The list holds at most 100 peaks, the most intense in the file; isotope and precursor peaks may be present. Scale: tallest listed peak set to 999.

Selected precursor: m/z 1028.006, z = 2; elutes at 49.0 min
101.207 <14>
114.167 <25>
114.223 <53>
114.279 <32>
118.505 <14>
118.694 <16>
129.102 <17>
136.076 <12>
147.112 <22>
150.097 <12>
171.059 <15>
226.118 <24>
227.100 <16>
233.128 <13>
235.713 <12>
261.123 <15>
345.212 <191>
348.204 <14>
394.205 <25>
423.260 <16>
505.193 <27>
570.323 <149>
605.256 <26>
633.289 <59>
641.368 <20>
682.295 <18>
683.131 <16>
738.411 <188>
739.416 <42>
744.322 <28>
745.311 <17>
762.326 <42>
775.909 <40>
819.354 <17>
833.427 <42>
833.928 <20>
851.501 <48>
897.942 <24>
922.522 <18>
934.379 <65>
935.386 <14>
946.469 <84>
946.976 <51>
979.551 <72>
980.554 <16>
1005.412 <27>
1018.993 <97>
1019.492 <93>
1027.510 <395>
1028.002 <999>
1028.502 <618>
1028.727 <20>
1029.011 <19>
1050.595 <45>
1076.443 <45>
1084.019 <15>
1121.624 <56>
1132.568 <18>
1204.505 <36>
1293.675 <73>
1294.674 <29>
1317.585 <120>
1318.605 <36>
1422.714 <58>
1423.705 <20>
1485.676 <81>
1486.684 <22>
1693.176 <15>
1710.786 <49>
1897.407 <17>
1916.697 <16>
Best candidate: YPEDKEGDAAGALPAPQPTK
P(correct): 99%
Could also be: none in contention
Mods: none; Explained intensity: 83%; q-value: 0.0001; Protein match: UspA domain-containing protein (AXG93_2584s1430, A0A176VGL5); Position in protein: 164-183; Protein's organism: Marchantia polymorpha; Observed mass: 2053.997 Da; Order not fixed by the main ion series: P16-Q17, P18-T19
What each peak is: y(1)-H2O 129.102 | Y immonium 136.076 | y(1) 147.112 | int PQ 226.118 | int PE 227.100 | a(2) 233.128 | b(2) 261.123 | y(3) 345.212 | int PAPQ 394.205 | b(4) 505.193 | y(5) 570.323 | b(5) 633.289 | y(6) 641.368 | y(7) 738.411 | y(7) M+1 739.416 | b(6)-H2O 744.322 | b(6)-NH3 745.311 | b(6) 762.326 | y(16)^2 775.909 | b(7) 819.354 | y(17)^2 833.427 | y(17)^2 M+1 833.928 | y(8) 851.501 | y(18)^2 897.942 | y(9) 922.522 | b(8) 934.379 | b(8) M+1 935.386 | y(19)^2 946.469 | y(19)^2 M+1 946.976 | y(10) 979.551 | y(10) M+1 980.554 | b(9) 1005.412 | parent-H2O^2 1018.993 | parent-H2O^2 M+1 1019.492 | parent^2 1028.002 | parent^2 M+1 1028.502 | parent^2 M+2 1029.011 | y(11) 1050.595 | b(10) 1076.443 | y(12) 1121.624 | b(12) 1204.505 | y(14) 1293.675 | y(14) M+1 1294.674 | b(13) 1317.585 | y(15) 1422.714 | y(15) M+1 1423.705 | b(15) 1485.676 | b(15) M+1 1486.684 | b(17) 1710.786

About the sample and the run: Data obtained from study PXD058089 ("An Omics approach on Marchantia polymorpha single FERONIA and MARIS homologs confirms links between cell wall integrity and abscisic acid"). The sample material stems from Marchantia polymorpha. Conditions of this sample: run type: fraction series; material: thallus with rhizoids; pooled conditions: Tak-1, Tak-2, Mpfer-1, Mpmri-1; extract: strong cation exchange fractionation; fraction: SCX fraction 5. The protease used was trypsin. Tandem mass spectra were obtained on Q Exactive Plus by means of HCD fragmentation.